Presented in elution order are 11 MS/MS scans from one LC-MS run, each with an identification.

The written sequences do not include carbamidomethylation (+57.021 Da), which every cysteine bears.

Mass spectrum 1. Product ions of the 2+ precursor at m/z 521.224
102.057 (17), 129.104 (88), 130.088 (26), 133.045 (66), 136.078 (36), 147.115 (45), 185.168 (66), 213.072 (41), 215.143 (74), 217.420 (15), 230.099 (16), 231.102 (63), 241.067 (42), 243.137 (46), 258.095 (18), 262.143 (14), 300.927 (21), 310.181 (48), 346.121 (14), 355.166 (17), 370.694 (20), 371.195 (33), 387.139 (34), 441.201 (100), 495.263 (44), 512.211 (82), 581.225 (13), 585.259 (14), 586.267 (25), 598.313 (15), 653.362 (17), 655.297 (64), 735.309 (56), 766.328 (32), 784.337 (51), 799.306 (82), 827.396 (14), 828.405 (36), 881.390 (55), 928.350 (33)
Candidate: IESMGM(ox)DDK
Estimated probability: 90%
Other possibilities: IESM(ox)GMDDK [5%]
The doubt is over which residue is modified.
Matched intensity: 36% | Bond coverage: 5 of 8 | From protein: Transcription termination/antitermination protein NusG (nusG, A0A1D2L4X2) | Organism: Brochothrix thermosphacta | Order not shown by the fragments: S3-M4, G5-D7
Peak assignments for the first candidate: E immonium at 102.057, y(1)-H2O at 129.104, y(1)-NH3 at 130.088, y(1) at 147.115, a(2) at 215.143, b(2) at 243.137, y(2) at 262.143, parent-H2O++ at 512.211, y(5) at 581.225, y(7)-CH4SO at 735.309, y(7) at 799.306, y(8) at 928.350

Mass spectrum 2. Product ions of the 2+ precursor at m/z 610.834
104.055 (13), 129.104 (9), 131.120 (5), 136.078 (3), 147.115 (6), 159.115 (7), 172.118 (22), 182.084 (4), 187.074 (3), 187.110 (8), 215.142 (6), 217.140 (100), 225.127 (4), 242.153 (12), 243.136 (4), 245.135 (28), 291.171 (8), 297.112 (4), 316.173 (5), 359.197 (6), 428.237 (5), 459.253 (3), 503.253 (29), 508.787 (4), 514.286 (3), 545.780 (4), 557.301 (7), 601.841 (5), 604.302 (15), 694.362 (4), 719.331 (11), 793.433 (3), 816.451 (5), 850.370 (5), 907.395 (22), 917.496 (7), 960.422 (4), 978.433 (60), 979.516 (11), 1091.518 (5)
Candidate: IQWVHPTPDK
Estimated probability: 90%
Matched intensity: 15% | Bond coverage: 6 of 9 | Order not shown by the fragments: I1-Q2, P6-T7, P8-D9
Peak assignments: y(1)-H2O at 129.104, y(1) at 147.115, b(2)-NH3 at 225.127, b(2) at 242.153, y(3) at 359.197, b(3) at 428.237, y(9)-NH3++ at 545.780, y(5) at 557.301, y(6) at 694.362, y(7) at 793.433, y(8) at 979.516
Probably mixed in: MIAGMDTPDSGK (2+), giving b(2) at 245.135, y(3) at 291.171, b(3) at 316.173, y(5) at 503.253, y(6) at 604.302, y(7) at 719.331, y(8) at 850.370, y(9) at 907.395, y(10) at 978.433, y(11) at 1091.518

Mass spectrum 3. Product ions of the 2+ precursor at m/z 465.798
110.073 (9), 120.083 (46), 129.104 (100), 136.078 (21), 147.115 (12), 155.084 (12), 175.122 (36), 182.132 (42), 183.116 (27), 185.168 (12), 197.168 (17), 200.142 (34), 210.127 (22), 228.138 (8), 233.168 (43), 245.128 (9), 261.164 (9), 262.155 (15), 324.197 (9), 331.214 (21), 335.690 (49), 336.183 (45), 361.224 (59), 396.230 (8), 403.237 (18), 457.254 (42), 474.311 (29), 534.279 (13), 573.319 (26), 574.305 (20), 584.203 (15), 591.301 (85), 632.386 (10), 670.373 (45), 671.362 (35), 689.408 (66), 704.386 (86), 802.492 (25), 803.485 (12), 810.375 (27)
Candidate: KIGPLQFK
Estimated probability: 90%
Matched intensity: 13% | Bond coverage: 4 of 7 | From protein: ATP-dependent zinc metalloprotease FtsH (ftsH, A0A1D2KGM4) | Organism: Brochothrix thermosphacta | Order not shown by the fragments: P4-F7
Peak assignments: F immonium at 120.083, y(1) at 147.115, y(5) at 632.386, y(6) at 689.408, y(7) at 802.492

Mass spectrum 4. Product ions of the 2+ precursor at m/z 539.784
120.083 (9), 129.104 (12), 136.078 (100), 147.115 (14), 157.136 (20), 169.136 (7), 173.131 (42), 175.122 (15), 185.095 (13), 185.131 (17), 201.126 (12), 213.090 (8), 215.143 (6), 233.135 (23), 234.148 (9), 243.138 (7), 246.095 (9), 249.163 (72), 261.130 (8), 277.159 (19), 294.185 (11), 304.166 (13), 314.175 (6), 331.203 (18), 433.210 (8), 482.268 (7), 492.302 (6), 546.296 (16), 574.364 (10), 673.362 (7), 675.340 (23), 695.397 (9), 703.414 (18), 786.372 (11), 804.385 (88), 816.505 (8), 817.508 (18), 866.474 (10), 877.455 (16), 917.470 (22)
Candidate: DPYEALGVSK
Estimated probability: 99%
Matched intensity: 28% | Bond coverage: 6 of 9 | From protein: Chaperone protein DnaJ (dnaJ, A0A1D2LEQ7) | Organism: Brochothrix thermosphacta | Order not shown by the fragments: A5-V8
Peak assignments: y(1)-H2O at 129.104, Y immonium at 136.078, y(1) at 147.115, a(2) at 185.095, b(2) at 213.090, y(2) at 234.148, internal EAL at 314.175, y(9)++ at 482.268, y(6) at 574.364, y(7) at 703.414, y(8) at 866.474
Probably mixed in: YLEELEER (2+), giving y(1) at 175.122, b(2) at 277.159, y(2) at 304.166, y(3) at 433.210, y(4) at 546.296, y(5) at 675.340, y(6) at 804.385, y(7) at 917.470

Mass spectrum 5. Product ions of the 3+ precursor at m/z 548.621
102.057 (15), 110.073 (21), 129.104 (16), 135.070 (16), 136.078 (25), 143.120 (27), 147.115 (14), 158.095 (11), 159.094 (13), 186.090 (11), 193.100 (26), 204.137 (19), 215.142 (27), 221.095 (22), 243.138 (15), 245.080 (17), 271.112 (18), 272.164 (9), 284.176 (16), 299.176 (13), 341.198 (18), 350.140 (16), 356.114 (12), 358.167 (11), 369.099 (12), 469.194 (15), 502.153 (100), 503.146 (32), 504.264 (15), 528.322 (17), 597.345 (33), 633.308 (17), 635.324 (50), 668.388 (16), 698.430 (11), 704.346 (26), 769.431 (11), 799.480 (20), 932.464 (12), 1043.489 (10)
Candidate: NPYWSLNTAAELHK
Estimated probability: 90%
Matched intensity: 24% | Bond coverage: 5 of 13 | From protein: NADH:flavin oxidoreductase/NADH oxidase (yqjM, A0A1D2KKF0) | Organism: Brochothrix thermosphacta | Order not shown by the fragments: N1-N7, A10-L12
Peak assignments: E immonium at 102.057, H immonium at 110.073, y(1)-H2O at 129.104, Y immonium at 136.078, y(1) at 147.115, W immonium at 159.094, y(2) at 284.176, y(5)++ at 299.176, y(5) at 597.345, y(6) at 668.388, y(7) at 769.431

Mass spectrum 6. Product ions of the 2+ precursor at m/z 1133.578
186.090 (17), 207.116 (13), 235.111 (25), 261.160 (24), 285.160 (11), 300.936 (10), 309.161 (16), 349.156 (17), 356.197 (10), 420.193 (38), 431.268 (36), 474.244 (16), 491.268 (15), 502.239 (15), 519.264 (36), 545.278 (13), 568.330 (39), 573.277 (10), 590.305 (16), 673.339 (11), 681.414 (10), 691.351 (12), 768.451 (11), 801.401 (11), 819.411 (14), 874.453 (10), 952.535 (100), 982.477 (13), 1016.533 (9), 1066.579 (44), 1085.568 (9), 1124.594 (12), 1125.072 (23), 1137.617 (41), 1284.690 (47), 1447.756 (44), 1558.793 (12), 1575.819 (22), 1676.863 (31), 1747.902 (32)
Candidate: AYGQVATQYFANPSSLHGLGGK
Estimated probability: 99%
Matched intensity: 92% | Bond coverage: 15 of 21 | Order not shown by the fragments: A1-Y2, G3-Q4, P13-S14, G18-L19, G20-K22
Peak assignments: internal GQ at 186.090, a(2) at 207.116, b(2) at 235.111, y(3) at 261.160, internal GQV at 285.160, internal YGQ at 349.156, internal GQVA at 356.197, b(4) at 420.193, y(5) at 431.268, a(5) at 491.268, b(5)-NH3 at 502.239, b(5) at 519.264, y(6) at 568.330, b(6)-NH3 at 573.277, b(6) at 590.305, b(7)-H2O at 673.339, y(7) at 681.414, b(7) at 691.351, y(8) at 768.451, b(8)-H2O at 801.401, b(8) at 819.411, y(17)++ at 874.453, y(10) at 952.535, b(9) at 982.477, y(20)++ at 1016.533, y(11) at 1066.579, parent-NH3++ at 1125.072, y(12) at 1137.617, y(13) at 1284.690, y(14) at 1447.756, y(15)-NH3 at 1558.793, y(15) at 1575.819, y(16) at 1676.863, y(17) at 1747.902

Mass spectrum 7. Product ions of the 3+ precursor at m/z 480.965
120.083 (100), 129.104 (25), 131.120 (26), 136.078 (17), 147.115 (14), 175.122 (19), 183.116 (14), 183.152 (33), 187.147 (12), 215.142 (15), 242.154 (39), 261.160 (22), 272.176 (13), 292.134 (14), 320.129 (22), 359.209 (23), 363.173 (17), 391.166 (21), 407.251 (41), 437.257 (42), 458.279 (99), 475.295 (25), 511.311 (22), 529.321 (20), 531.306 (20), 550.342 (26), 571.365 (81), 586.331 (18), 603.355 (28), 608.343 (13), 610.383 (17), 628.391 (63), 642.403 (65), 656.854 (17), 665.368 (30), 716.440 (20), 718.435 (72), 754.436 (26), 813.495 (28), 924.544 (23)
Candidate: KWLTVPLQTLNK
Estimated probability: 99%
Matched intensity: 28% | Bond coverage: 7 of 11 | From protein: ATP-dependent helicase/deoxyribonuclease subunit B (addB, A0A2X0QQK9) | Organism: Brochothrix thermosphacta | Order not shown by the fragments: K1-T4, T9-L10
Peak assignments: y(1)-H2O at 129.104, y(1) at 147.115, y(2) at 261.160, y(7)++ at 407.251, y(4) at 475.295, b(4)-H2O at 511.311, b(4) at 529.321, y(5)-NH3 at 586.331, y(5) at 603.355, b(5)-H2O at 610.383, b(5) at 628.391, y(6) at 716.440, y(7) at 813.495
Probably mixed in: LNGPHGIGFLYVR (3+), giving y(1) at 175.122, y(3) at 437.257, y(4) at 550.342, y(6) at 754.436, y(8) at 924.544

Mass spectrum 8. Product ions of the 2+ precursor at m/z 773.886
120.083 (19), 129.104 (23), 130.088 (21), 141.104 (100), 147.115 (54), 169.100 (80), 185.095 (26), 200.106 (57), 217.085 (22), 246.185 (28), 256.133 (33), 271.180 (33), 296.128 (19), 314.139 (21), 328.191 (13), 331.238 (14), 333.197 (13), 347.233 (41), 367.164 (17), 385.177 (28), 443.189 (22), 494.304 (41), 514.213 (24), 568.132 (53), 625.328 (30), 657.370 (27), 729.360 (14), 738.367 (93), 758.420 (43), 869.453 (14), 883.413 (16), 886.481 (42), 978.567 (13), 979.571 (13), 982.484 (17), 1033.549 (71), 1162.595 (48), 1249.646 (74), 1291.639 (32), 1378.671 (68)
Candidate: APSEEFQTYFTVK
Estimated probability: 99%
Matched intensity: 72% | Bond coverage: 12 of 12 | Order not shown by the fragments: none
Peak assignments: F immonium at 120.083, y(1)-H2O at 129.104, y(1)-NH3 at 130.088, a(2) at 141.104, y(1) at 147.115, b(2) at 169.100, internal PS at 185.095, internal SE at 217.085, y(2) at 246.185, b(3) at 256.133, internal PSE-H2O at 296.128, internal PSE at 314.139, y(3) at 347.233, b(4)-H2O at 367.164, b(4) at 385.177, y(4) at 494.304, y(5) at 657.370, y(12)-H2O++ at 729.360, y(12)++ at 738.367, y(6) at 758.420, y(7)-NH3 at 869.453, y(7) at 886.481, y(8) at 1033.549, y(9) at 1162.595, y(10) at 1291.639, y(11) at 1378.671

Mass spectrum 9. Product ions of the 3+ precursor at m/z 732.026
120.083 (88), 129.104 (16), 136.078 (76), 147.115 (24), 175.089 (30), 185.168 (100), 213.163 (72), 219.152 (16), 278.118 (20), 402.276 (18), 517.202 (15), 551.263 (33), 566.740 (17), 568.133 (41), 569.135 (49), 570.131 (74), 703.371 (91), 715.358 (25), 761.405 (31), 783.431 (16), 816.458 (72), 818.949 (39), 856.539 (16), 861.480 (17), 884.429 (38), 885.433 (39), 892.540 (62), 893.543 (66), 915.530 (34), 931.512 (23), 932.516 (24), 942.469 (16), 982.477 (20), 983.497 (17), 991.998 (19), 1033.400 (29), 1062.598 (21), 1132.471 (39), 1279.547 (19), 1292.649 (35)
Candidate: EEMERDENVFVLGEDVGVK
Estimated probability: 90%
Matched intensity: 32% | Bond coverage: 7 of 18 | From protein: Alpha-ketoacid dehydrogenase subunit beta (CNY62_01965, A0A1D2K762) | Organism: Brochothrix thermosphacta | Order not shown by the fragments: E1-N8, G13-D15, V16-V18
Peak assignments: F immonium at 120.083, y(1)-H2O at 129.104, y(1) at 147.115, y(4) at 402.276, b(8)++ at 517.202, b(9)++ at 566.740, y(7) at 703.371, y(8) at 816.458, y(9) at 915.530, b(8) at 1033.400, y(10) at 1062.598, b(9) at 1132.471, b(10) at 1279.547
Probably mixed in: NAHDLPIVAYNVSGEYAMVK (3+), giving b(5) at 551.263, b(7) at 761.405, y(8) at 884.429, b(9) at 931.512, y(9) at 983.497

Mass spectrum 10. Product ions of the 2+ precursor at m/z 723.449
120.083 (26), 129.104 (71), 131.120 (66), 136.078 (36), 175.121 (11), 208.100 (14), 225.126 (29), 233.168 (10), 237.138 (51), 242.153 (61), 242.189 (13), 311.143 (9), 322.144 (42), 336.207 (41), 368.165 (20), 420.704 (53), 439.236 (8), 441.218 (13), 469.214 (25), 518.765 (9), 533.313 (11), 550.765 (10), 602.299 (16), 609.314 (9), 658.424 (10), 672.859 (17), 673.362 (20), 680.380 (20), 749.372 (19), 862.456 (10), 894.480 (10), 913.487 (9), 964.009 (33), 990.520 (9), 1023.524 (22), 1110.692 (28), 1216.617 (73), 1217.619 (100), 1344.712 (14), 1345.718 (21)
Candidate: VHVPEILPLLTSK
Estimated probability: 90%
Matched intensity: 12% | Bond coverage: 3 of 12 | From protein: Ribosomal RNA small subunit methyltransferase E (rsmE, A0A1D2LUY4) | Organism: Brochothrix thermosphacta | Order not shown by the fragments: V1-H2, P4-L7, P8-K13
Peak assignments: b(2) at 237.138, b(3) at 336.207, y(6) at 658.424, y(10) at 1110.692

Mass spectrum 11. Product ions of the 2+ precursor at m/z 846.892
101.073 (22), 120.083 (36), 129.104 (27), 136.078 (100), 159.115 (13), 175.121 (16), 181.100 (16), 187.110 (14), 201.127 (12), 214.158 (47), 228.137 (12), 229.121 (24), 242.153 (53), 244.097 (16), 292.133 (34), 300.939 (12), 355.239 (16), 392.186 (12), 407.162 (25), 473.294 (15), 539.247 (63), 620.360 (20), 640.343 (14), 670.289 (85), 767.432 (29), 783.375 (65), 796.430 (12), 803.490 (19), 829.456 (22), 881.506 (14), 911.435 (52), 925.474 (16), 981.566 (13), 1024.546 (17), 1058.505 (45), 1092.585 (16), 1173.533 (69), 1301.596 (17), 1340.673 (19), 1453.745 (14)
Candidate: LDYQDFQIMGCFR
Estimated probability: 99%
Matched intensity: 70% | Bond coverage: 9 of 12 | Order not shown by the fragments: L1-D2, G10-F12
Peak assignments: Q immonium at 101.073, F immonium at 120.083, Y immonium at 136.078, y(1) at 175.121, a(2) at 201.127, internal QI-CO at 214.158, b(2) at 229.121, internal QI at 242.153, internal QD at 244.097, internal YQ at 292.133, b(3) at 392.186, internal DYQ at 407.162, y(4) at 539.247, y(5) at 670.289, y(6) at 783.375, y(7) at 911.435, y(8) at 1058.505, y(9) at 1173.533, y(10) at 1301.596

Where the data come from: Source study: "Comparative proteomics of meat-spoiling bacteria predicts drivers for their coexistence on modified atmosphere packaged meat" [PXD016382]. Sample conditions: material: bacterial cells; medium: meat simulation medium; time: exponential growth phase. The digest was prepared with trypsin. Recorded with HCD fragmentation (instrument: Q Exactive HF-X).